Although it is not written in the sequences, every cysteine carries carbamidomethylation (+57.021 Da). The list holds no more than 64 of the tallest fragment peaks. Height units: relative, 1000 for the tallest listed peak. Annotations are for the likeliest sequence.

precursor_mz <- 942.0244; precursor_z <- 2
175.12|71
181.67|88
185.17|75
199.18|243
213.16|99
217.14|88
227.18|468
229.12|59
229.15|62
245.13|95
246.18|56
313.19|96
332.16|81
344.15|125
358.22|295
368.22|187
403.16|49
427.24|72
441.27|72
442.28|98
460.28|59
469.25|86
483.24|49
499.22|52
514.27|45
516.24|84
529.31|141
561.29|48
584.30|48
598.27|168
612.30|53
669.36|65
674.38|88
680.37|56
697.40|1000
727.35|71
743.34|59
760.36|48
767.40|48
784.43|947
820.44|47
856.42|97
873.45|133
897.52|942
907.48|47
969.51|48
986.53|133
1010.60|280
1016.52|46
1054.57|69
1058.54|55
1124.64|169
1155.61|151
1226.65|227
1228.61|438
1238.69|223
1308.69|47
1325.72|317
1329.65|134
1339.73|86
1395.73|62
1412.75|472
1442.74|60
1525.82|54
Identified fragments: {"199.18": "a(2)", "217.14": "int(LM-CO)", "227.18": "b(2)", "229.15": "y(2)", "245.13": "int(LM)", "332.16": "int(MLS)", "358.22": "b(3)", "403.16": "int(SSNN)", "442.28": "y(4)", "469.25": "int(PASGR)", "529.31": "y(5)", "680.37": "y(7)-NH3", "697.40": "y(7)", "767.40": "y(8)-NH3", "784.43": "y(8)", "856.42": "b(8)-NH3", "873.45": "b(8)", "897.52": "y(9)", "969.51": "b(9)-NH3", "986.53": "b(9)", "1010.60": "y(10)", "1124.64": "y(11)", "1238.69": "y(12)", "1308.69": "y(13)-NH3", "1325.72": "y(13)", "1395.73": "y(14)-NH3", "1412.75": "y(14)"}
Matches:
1. ILMLSSNNILSPASGRPL, 99%
PTMs: none; Formula: C82H143N23O25S; Precursor error: -0.2 ppm; Share of listed intensity explained: 67%; Peptide ends: one end was not made by the enzyme

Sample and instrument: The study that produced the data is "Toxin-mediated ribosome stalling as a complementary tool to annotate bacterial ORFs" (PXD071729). The sample is from Mycobacterium tuberculosis H37Rv. Digested with trypsin. Which instrument? Orbitrap Eclipse.